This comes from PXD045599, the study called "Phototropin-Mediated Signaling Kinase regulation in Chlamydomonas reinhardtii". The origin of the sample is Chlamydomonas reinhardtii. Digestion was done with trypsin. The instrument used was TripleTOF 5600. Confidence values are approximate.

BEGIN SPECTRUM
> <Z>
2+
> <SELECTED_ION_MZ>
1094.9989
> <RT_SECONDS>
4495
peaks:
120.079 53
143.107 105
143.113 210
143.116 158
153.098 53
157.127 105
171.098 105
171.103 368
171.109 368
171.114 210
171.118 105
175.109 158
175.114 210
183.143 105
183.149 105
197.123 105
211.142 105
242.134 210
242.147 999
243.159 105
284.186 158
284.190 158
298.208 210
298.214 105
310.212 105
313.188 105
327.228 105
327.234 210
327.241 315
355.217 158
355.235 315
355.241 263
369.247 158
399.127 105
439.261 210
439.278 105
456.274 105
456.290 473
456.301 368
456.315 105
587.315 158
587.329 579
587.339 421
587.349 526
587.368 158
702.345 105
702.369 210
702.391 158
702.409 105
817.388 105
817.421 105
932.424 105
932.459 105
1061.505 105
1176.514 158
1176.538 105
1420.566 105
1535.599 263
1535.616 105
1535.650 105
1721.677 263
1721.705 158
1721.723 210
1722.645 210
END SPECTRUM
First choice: AVALLGEDDEDEDDDMPLAR
Probability correct: 0.99
Modifications: none | Molecular formula: C89H141N23O39S | Theoretical neutral mass: 2187.9478 Da | Error: +16.2 ppm | Cleavages seen: 12 of 19 | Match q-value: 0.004 | Source protein: Pescadillo homolog (CHLRE_16g683793v5, A0A2K3CU29) | Position in protein: 399-418 | Organism: Chlamydomonas reinhardtii | Cleavage: one end was not made by the enzyme
Fragment ions:
ion	m/z
a2+	143.116
b2+	171.114
b3+	242.147
internal ALL	298.214
a4+	327.241
b4+	355.235
y4-NH3+	439.261
y4+	456.290
y5+	587.329
y6+	702.369
y7+	817.388
y8+	932.424
y10+	1176.514
y12+	1420.566
y13+	1535.599
y15+	1721.677